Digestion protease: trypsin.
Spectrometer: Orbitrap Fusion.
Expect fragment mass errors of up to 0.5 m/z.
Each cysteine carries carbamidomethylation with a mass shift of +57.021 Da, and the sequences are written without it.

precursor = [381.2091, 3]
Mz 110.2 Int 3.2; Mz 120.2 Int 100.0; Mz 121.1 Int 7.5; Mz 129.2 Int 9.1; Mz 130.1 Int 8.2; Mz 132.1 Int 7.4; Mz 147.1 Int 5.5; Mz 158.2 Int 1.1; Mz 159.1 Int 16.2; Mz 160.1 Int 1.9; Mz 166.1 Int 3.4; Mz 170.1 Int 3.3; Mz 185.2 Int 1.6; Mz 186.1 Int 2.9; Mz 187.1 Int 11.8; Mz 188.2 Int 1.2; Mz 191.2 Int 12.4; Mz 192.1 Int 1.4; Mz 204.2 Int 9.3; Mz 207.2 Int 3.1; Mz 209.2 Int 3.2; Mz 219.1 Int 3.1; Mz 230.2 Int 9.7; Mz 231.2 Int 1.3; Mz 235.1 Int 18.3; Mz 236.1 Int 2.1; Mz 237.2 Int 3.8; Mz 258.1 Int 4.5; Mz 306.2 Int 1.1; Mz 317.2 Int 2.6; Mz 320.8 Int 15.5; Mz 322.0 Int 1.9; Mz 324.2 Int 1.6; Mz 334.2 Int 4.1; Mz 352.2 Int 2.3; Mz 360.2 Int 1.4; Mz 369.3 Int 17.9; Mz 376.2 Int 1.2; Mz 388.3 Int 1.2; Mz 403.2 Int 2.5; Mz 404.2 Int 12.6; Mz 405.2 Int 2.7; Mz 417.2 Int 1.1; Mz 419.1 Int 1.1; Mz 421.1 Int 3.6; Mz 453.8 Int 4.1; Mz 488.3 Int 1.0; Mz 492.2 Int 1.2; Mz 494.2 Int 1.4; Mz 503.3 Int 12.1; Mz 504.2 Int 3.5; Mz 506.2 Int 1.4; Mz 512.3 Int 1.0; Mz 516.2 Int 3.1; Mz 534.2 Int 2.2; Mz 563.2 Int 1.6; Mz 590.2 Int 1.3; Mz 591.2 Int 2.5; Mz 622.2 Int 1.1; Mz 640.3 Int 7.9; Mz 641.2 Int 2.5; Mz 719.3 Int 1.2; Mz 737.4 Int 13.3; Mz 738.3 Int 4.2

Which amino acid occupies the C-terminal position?
The residue is lysine (K).

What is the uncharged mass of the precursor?
1140.605 Da, where the mass equals 3 times (m/z − 1.00728).

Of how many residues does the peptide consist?
10 amino acid residues.

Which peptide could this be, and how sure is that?
FAWPHVSLGK
Est. probability: 0.99
Competing matches: none

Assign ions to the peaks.
imm. F	120.2
y1	147.1
imm. W	159.1
y2-H2O	186.1
y2-NH3	187.1
a2	191.2
y2	204.2
b2	219.1
y3	317.2
y6²⁺	320.8
y7²⁺	369.3
y4	404.2
y5	503.3
y5 13C	504.2
y6	640.3
y6 13C	641.2
y7	737.4

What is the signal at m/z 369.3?
That peak, m/z 369.3, is y7²⁺: the last 7 residues (PHVSLGK), charge 2+.

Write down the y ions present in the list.
y1, y2, y3, y4, y5, y6 and y7.